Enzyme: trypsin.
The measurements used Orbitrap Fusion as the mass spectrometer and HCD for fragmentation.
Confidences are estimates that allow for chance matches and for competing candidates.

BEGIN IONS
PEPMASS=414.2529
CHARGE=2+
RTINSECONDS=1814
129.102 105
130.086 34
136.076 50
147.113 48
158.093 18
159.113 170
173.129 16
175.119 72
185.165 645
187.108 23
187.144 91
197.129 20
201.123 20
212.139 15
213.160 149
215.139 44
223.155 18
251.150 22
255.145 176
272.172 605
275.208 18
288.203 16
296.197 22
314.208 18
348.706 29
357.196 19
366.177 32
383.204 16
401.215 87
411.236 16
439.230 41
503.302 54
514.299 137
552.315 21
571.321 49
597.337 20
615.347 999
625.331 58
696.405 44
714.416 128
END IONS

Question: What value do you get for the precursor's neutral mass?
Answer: 826.491 Da = 2 × (m/z − 1.00728).

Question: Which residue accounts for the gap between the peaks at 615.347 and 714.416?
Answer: Subtraction gives 99.069, which matches the residue mass of valine (V) (99.068).

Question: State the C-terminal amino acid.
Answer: Arginine (R)

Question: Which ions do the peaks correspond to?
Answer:
- 175.12: y1+ +R
- 272.17: y2+ +P
- 401.22: y3+ +E
- 514.30: y4+ +L
- 615.35: y5+ +T
- 714.42: y6+ +V
- 213.16: b2+ +LV
- 314.21: b3+ +T
- 158.09: y1-NH3+
- 255.15: y2-NH3+
- 383.20: y3-H2O+
- 597.34: y5-H2O+
- 696.41: y6-H2O+
- 348.71: y6-H2O++
- 296.20: b3-H2O+
- 185.17: a2+
- 173.13: int VT-CO
- 187.14: int TL-CO
- 197.13: int TL-H2O
- 201.12: int VT
- 215.14: int TL

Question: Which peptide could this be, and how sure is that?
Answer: LVTLEPR, probability 0.99

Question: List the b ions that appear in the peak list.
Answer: b2 and b3.

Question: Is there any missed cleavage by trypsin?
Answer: No missed sites.

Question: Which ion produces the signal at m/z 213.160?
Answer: That's b2+ at m/z 213.160, in other words the first 2 residues (LV), charge 1+.